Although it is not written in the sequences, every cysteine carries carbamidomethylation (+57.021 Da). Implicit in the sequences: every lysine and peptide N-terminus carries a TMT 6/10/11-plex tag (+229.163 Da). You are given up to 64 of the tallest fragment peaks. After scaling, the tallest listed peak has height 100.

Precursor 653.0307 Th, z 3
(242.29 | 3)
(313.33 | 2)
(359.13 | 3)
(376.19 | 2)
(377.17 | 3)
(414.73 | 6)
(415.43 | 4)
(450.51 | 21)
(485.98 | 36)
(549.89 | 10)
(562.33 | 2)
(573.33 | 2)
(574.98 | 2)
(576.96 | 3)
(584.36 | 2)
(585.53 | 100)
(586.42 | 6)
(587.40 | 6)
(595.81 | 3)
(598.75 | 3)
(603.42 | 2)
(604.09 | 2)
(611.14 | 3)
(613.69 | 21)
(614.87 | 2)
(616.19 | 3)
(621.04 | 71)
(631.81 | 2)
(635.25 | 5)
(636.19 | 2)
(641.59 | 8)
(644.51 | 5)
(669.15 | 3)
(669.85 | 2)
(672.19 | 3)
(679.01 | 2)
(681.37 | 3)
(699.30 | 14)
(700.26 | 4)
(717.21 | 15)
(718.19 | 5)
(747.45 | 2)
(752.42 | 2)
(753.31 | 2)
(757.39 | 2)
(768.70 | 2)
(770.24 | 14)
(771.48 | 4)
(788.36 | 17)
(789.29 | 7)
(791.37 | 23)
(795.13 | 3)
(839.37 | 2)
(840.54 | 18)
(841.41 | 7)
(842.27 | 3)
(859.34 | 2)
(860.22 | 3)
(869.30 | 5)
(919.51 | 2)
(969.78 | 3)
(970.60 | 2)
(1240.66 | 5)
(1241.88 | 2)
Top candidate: FAPVIAAAQAAPGWVGTT
Assignment confidence: 0.90
Lower-ranked matches: -
Modifications: only the fixed ones
Chemical formula: C89[13C]4H142N21[15N]O24
Monoisotopic mass: 1956.0672 Da
Matched intensity: 70%
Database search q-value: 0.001
Specificity: one end was not made by the enzyme
Order taken from the database: F1-V4, P12-W14, G16-T17
Annotation:
585.53: b10++
621.04: b11++
485.98: b8++
791.37: b14++
450.51: b7++
840.54: b15++
788.36: y8
717.21: y7
699.30: y7-H2O
770.24: y8-H2O
549.89: b9++
789.29: y8 isotope
644.51: b4
1240.66: b11
718.19: y7 isotope
700.26: y7-H2O isotope
359.13: y4-H2O
919.51: b17++
757.39: b5
859.34: y9

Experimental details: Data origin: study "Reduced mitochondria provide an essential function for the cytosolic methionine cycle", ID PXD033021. Sample source (organism): Paratrimastix pyriformis. Sample details: material: cells; tmt channels: differential centrifugation subcellular fractions (LOPIT). The proteins underwent trypsin digestion. Setup: Orbitrap Fusion, CID. Expect fragment mass errors of up to 0.5 m/z.